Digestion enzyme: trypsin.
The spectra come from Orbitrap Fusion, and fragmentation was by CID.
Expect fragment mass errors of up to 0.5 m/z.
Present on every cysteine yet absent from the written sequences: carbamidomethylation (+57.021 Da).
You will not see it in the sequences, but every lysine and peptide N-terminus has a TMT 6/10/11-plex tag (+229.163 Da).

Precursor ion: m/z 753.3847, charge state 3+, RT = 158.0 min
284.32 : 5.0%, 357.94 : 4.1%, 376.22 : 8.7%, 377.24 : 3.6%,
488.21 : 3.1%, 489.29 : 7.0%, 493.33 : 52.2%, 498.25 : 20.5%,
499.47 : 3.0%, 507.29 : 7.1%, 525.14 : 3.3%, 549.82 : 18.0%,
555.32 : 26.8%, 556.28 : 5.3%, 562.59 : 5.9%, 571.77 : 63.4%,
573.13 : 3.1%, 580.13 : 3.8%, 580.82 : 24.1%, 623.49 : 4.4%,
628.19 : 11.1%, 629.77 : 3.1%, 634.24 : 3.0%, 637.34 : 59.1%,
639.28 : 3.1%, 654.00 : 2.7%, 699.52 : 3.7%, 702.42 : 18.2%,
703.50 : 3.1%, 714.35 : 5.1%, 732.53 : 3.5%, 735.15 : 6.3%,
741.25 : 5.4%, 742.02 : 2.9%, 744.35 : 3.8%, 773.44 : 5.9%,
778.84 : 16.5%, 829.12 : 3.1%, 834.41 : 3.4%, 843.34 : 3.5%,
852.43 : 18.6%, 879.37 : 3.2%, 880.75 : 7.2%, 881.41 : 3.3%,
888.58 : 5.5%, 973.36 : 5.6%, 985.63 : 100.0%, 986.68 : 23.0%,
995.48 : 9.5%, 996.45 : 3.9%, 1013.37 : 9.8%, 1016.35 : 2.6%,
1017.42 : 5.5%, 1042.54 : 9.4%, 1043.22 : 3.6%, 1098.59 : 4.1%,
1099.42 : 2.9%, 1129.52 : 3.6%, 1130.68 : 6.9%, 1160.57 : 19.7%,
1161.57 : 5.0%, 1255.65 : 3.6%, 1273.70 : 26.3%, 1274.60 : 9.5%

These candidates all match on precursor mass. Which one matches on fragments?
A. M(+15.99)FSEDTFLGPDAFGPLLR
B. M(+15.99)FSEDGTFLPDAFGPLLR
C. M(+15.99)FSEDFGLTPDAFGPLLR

B, namely M(+15.99)FSEDGTFLPDAFGPLLR. Ion matches (b and y): 10 for A, 14 for B and 9 for C.

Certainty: firm, 99%
What each peak is:
493.33: y9++
498.25: y4
549.82: y10++
555.32: y5
556.28: y5 isotope
580.82: b8++
623.49: y11++
637.34: b9++
702.42: y6 or y13++
773.44: y7
778.84: b12++
852.43: b13++
888.58: y8
985.63: y9
986.68: y9 isotope
995.48: b7-H2O
996.45: b7-H2O isotope
1013.37: b7
1042.54: b17++
1098.59: y10
1099.42: y10 isotope
1160.57: b8
1161.57: b8 isotope
1273.70: b9
1274.60: b9 isotope